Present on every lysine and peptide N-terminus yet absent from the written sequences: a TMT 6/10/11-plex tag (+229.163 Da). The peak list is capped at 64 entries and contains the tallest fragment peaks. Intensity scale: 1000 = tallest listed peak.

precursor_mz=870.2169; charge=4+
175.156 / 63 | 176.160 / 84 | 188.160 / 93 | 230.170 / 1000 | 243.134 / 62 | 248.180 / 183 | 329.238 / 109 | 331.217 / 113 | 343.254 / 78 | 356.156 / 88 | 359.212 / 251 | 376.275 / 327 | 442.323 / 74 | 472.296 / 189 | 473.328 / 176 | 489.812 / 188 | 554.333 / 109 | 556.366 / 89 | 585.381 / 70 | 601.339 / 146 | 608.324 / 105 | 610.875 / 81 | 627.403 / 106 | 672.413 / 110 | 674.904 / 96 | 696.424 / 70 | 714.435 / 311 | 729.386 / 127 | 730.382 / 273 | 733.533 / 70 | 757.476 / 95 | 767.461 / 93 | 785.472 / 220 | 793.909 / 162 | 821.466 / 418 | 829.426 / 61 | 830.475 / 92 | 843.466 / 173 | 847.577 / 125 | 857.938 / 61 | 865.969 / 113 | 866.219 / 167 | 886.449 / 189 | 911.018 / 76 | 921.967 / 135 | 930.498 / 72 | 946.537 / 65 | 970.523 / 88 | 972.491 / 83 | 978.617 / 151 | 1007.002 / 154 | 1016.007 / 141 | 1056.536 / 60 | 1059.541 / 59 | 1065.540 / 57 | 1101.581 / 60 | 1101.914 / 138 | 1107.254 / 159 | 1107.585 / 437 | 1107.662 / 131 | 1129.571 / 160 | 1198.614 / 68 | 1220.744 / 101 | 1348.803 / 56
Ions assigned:
376.275,y1 +K
733.533,y2 +K
847.577,y3 +N
978.617,y4 +M
489.812,y4++
1107.662,y5 +E
554.333,y5++
1220.744,y6 +I
610.875,y6++
1348.803,y7 +Q
674.904,y7++
911.018,y13++
946.537,y14++ +A
359.212,b1 +E
472.296,b2 +L
601.339,b3 +E
730.382,b4 +E
843.466,b5 +I
930.498,b6 +S
1059.541,b7 +E
608.324,b8++ +R
729.386,b10++ +LE
793.909,b11++ +E
829.426,b12++ +A
857.938,b13++ +G
886.449,b14++ +G
921.967,b15++ +A
972.491,b16++ +T
1016.007,b17++ +S
1065.540,b18++ +V
1129.571,b19++ +Q
1198.614,b8-NH3
1007.002,b17-H2O++
1056.536,b18-H2O++
331.217,a1
865.969,precursor-NH3++++
243.134,LE internal
230.170,intact tag
866.219,precursor-NH3++++ iso1
Rank 1: ELEEISERLEEAGGATSVQIEMNKK
How sure: 0.99
Modifications: only the fixed ones
Molecular formula: C140[13C]12H256N35[15N]3O51S
Calculated monoisotopic mass: 3476.8641 Da
Bonds covered: 23 of 24
Order taken from the database: L9-E10

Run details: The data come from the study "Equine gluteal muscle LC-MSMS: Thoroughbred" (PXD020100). In terms of species, the sample is from Equus caballus. For digestion, trypsin was used. The instrument was Q Exactive HF.